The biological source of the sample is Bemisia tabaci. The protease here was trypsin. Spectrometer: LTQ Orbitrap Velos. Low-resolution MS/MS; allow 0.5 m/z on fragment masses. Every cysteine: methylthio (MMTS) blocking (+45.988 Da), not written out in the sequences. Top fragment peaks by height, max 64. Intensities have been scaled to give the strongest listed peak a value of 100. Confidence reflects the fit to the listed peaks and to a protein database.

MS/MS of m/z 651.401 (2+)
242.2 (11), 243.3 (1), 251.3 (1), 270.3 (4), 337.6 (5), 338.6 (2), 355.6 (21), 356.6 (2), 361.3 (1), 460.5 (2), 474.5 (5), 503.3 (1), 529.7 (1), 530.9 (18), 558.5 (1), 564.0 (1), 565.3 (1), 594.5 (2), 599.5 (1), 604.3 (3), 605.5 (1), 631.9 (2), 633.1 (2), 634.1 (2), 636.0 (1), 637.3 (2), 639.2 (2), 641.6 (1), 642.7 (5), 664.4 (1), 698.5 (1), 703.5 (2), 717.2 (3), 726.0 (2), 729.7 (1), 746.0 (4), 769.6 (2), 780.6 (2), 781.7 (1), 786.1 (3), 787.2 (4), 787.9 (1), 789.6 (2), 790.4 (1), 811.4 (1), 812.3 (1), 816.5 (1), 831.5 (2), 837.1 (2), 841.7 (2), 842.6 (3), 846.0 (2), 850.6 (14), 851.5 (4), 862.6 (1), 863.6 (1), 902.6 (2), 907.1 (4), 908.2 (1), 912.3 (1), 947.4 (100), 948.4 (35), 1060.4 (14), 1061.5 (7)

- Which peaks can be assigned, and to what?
  604.3 is y5, 703.5 is y6 +V, 850.6 is y7 +F, 947.4 is y8 +P, 474.5 is y8²⁺, 1060.4 is y9 +I, 530.9 is y9²⁺, 242.2 is b2 +LK, 355.6 is b3 +I, 356.6 is b3 isotope, 605.5 is y5 isotope, 851.5 is y7 isotope, 948.4 is y8 isotope, 1061.5 is y9 isotope

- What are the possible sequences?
  1. LKIPFVTNITR | very strong, 99%

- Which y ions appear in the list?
  y5, y6, y7, y8 and y9.

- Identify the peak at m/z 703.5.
  m/z 703.5: y6, the last 6 residues (VTNITR), charge 1+.

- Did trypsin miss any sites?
  Yes, 1: after K2.

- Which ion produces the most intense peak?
  mz=947.4; ion=y8; description=the last 8 residues (PFVTNITR), charge 1+